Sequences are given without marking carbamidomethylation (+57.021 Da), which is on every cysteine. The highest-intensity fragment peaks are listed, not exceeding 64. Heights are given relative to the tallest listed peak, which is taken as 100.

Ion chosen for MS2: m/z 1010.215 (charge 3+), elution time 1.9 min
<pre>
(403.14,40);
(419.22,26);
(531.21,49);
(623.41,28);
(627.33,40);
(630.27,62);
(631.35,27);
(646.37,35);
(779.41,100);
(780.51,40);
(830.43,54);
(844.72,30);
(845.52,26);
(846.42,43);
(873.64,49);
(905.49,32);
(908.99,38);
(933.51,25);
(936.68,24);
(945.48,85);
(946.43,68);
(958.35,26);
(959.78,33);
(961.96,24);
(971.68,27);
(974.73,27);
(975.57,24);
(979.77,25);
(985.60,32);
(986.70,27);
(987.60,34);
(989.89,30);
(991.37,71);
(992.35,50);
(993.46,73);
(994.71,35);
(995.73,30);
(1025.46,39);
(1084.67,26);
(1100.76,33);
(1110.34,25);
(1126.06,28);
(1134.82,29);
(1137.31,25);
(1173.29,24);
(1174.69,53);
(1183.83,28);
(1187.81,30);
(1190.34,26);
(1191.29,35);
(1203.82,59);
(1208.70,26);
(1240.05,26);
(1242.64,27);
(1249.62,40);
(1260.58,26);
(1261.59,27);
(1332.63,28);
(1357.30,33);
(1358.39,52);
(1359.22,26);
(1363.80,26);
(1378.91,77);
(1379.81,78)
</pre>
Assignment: no peptide assigned

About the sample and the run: Digestion protease: trypsin. Acquisition was done on LTQ Orbitrap Velos. Fragment m/z values are accurate only to about 0.5.